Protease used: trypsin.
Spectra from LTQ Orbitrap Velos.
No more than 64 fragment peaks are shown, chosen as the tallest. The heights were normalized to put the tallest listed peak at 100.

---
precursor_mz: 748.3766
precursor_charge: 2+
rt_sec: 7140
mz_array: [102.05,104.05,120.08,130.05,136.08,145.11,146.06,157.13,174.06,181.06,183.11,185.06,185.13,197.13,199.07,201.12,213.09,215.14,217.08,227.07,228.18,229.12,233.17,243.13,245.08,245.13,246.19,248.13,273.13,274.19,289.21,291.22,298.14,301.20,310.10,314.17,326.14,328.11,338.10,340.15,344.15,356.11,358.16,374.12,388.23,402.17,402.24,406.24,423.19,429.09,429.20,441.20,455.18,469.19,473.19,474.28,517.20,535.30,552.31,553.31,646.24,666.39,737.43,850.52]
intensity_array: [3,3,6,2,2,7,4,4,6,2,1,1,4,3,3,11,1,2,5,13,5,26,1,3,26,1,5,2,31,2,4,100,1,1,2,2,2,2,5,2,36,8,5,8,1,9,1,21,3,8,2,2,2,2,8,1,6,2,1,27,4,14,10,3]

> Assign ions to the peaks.
291.22 (y1 +K[iTRAQ4plex]), 406.24 (y2 +D), 553.31 (y3 +F), 666.39 (y4 +L), 737.43 (y5 +A), 850.52 (y6 +L), 174.06 (b1 +[Acetyl]-M), 273.13 (b2 +V), 402.17 (b3 +E), 517.20 (b4 +D), 646.24 (b5 +E), 274.19 (y1-NH3), 388.23 (y2-H2O), 535.30 (y3-H2O), 146.06 (a1), 245.13 (a2), 157.13 (int LA-CO), 185.13 (int LA), 201.12 (int VE-CO), 215.14 (int EL-CO), 217.08 (int ED-CO), 227.07 (int ED-H2O), 229.12 (int VE), 243.13 (int EL), 245.08 (int ED), 314.17 (int ELA), 326.14 (int VED-H2O), 340.15 (int DEL-H2O), 344.15 (int VED), 356.11 (int EDE-H2O), 358.16 (int DEL), 374.12 (int EDE), 429.20 (int DELA), 473.19 (int VEDE), 102.05 (imm(E)), 104.05 (imm(M)), 120.08 (imm(F))

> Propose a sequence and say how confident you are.
[Acetyl]-MVEDELALFDK[iTRAQ4plex] - very strong

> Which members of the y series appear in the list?
y1, y2, y3, y4, y5 and y6.

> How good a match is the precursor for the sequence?
Compared with the calculated m/z (748.3772), the error amounts to -0.8 ppm.

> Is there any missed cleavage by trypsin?
Missed sites: 0.